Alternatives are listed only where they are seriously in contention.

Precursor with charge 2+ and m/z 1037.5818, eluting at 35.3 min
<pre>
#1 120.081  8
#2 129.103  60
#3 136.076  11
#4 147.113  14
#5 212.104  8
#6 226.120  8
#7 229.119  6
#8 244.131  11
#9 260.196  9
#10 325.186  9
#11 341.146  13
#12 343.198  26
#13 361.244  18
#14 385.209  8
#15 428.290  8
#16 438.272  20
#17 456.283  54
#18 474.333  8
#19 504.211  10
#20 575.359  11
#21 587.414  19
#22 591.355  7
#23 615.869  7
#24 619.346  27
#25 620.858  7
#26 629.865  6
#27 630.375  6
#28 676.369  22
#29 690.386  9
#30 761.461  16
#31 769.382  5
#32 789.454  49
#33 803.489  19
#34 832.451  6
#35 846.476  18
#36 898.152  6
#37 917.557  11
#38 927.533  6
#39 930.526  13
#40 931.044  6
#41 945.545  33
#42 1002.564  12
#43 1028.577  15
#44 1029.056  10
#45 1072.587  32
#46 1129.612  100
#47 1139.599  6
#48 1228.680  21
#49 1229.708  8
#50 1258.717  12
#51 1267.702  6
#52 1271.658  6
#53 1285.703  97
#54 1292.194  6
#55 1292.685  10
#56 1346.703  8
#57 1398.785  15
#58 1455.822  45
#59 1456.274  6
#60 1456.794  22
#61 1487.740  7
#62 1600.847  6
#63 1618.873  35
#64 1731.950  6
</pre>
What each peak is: 147.113 -> y1 +K, 260.196 -> y2 +L, 361.244 -> y3 +T, 474.333 -> y4 +L, 587.414 -> y5 +L, 803.489 -> y7 +TD, 1072.587 -> y10 +PGD, 1129.612 -> y11 +G, 1228.680 -> y12 +V, 1285.703 -> y13 +G, 1398.785 -> y14 +I, 1618.873 -> y16 +YG, 1731.950 -> y17 +I, 930.526 -> y18 2+ +K, 343.198 -> b3 +VDK, 456.283 -> b4 +I, 619.346 -> b5 +Y, 676.369 -> b6 +G, 789.454 -> b7 +I, 846.476 -> b8 +G, 945.545 -> b9 +V, 1002.564 -> b10 +G, 1271.658 -> b13 +PGD, 1487.740 -> b15 +TD, 129.103 -> y1-H2O, 1267.702 -> y13-H2O, 325.186 -> b3-H2O, 438.272 -> b4-H2O, 927.533 -> b9-H2O, 428.290 -> a4, 591.355 -> a5, 761.461 -> a7, 1028.577 -> parent-H2O 2+, 1029.056 -> parent-NH3 2+, 212.104 -> int. GPG, 229.119 -> int. DL, 244.131 -> int. DK, 136.076 -> Imm-Y
Best hit: VDKIYGIGVGPGDTDLLTLK
ID confidence: 99%
Formula: C94H156N22O30
Explained intensity: 77%
Backbone bonds with an ion: 15 of 19
Neutral mass: 2073.149 Da
Residues whose order the peaks leave open: V1-D2, P11-D13, T14-D15

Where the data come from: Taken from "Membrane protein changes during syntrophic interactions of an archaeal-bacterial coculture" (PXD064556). Species listed for the study: Nitratidesulfovibrio vulgaris str. Hildenborough and Methanococcus maripaludis S2. Sample details: treatment: monoculture; material: whole cells; medium: CCMA medium, anaerobic, 37 °C; time: stationary phase. The sample was digested using trypsin. Acquired on Orbitrap Exploris 480 with HCD.